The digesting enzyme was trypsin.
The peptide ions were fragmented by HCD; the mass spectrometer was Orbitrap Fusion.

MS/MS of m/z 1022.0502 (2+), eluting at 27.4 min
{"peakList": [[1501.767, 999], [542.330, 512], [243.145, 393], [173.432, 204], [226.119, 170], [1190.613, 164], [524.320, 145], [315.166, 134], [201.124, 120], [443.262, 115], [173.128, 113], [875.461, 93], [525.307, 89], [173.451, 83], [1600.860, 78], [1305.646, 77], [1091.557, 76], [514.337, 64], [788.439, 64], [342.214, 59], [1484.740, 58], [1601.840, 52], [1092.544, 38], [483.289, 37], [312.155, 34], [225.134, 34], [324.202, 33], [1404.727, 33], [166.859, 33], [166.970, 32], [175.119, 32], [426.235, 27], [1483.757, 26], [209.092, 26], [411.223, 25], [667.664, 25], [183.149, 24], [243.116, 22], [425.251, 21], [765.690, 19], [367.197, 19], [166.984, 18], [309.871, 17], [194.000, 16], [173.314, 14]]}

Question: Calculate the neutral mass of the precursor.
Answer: Mass (neutral) 2042.086 Da, computed as (m/z − 1.00728) × 2.

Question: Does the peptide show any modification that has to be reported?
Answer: No modification to report.

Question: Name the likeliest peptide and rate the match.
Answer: SINKVPVDVSESPGFVVNR (confidence 0.99)

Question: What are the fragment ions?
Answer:
173.128,a(2)
175.119,y(1)
201.124,b(2)
243.145,int. NK
312.155,int. PVD
315.166,b(3)
342.214,int. NKV
411.223,int. VPVD
425.251,b(4)-H2O
426.235,b(4)-NH3
443.262,b(4)
514.337,a(5)
524.320,b(5)-H2O
525.307,b(5)-NH3
542.330,b(5)
788.439,y(7)
875.461,y(8)
1091.557,y(10)
1190.613,y(11)
1305.646,y(12)
1404.727,y(13)
1483.757,y(14)-H2O
1484.740,y(14)-NH3
1501.767,y(14)
1600.860,y(15)

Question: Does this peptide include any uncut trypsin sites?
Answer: 1; cleavage was missed after K4.

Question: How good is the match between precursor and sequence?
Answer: +3.0 ppm, based on a calculated m/z of 1022.0471.

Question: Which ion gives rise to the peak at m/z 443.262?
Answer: The signal at m/z 443.262 corresponds to b(4), namely the first 4 residues (SINK), charge 1+.